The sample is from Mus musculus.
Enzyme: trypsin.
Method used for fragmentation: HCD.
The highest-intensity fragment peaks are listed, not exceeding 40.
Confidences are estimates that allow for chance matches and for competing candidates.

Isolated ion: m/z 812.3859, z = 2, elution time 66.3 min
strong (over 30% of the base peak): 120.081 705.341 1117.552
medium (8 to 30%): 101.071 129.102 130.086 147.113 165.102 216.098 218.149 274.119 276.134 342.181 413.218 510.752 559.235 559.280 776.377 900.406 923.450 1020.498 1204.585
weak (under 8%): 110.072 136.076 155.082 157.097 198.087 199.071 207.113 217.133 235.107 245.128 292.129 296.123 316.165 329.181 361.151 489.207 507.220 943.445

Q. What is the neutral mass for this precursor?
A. By the relation M = (m/z − 1.00728) × 2, M is 1622.757 Da.

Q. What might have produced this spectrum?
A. GSFQSPPFAPSSSEAK
Probability: 99%

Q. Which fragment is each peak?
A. 120.08 = immonium F | 1117.55 = y11 | 705.34 = y7 | 276.13 = int(FQ) | 1020.50 = y10 | 776.38 = y8 | 559.28 = y11++ | 129.10 = y1-H2O | 274.12 = b3-H2O | 147.11 = y1 | 218.15 = y2 | 216.10 = int(QS) | 101.07 = immonium Q | 130.09 = y1-NH3 | 923.45 = y9 | 1204.59 = y12 | 413.22 = int(PPFA) | 510.75 = y10++ | 342.18 = int(PPF) | 559.24 = int(PSSSEA) | 292.13 = b3 | 316.17 = int(PFA) | 507.22 = b5 | 489.21 = b5-H2O | 198.09 = int(QS-H2O) | 245.13 = int(PF) | 217.13 = int(PF-CO) | 329.18 = y3-H2O | 207.11 = int(SF-CO) | 235.11 = int(SF)